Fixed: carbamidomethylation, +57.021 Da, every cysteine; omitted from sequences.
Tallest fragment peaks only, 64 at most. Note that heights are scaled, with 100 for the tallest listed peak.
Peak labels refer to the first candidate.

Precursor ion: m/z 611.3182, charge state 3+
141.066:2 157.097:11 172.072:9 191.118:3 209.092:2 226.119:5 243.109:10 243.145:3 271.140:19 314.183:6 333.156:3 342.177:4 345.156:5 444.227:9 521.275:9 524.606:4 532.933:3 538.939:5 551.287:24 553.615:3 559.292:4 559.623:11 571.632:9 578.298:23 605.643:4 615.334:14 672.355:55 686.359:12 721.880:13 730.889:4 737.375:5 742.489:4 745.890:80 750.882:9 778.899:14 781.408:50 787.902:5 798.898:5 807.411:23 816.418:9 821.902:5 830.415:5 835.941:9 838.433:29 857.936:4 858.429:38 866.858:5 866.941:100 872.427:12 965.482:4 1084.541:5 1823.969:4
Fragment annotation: 551.287 y9++, 615.334 y10++, 672.355 y11++, 745.890 y12++, 781.408 y13++, 521.275 y13+++, 838.433 y14++, 559.292 y14+++, 866.941 y15++, 578.298 y15+++, 157.097 b2, 271.140 b3, 342.177 b4, 1084.541 y9-NH3, 737.375 y12-NH3++, 857.936 y15-H2O++, 243.145 a3, 314.183 a4, 605.643 prec-NH3+++, 172.072 internal-GN, 226.119 internal-PQ, 243.109 internal-GNA, 333.156 internal-NAF
Leading candidate: VGNAFNKPQSRRELDT
Chance of being right: 90%
Mods: none; Matched intensity: 67%; Neutral mass: 1830.933 Da

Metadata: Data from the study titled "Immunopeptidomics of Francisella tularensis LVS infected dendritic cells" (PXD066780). These peptides were analyzed without prior protease digestion. The peptides were measured on Q Exactive.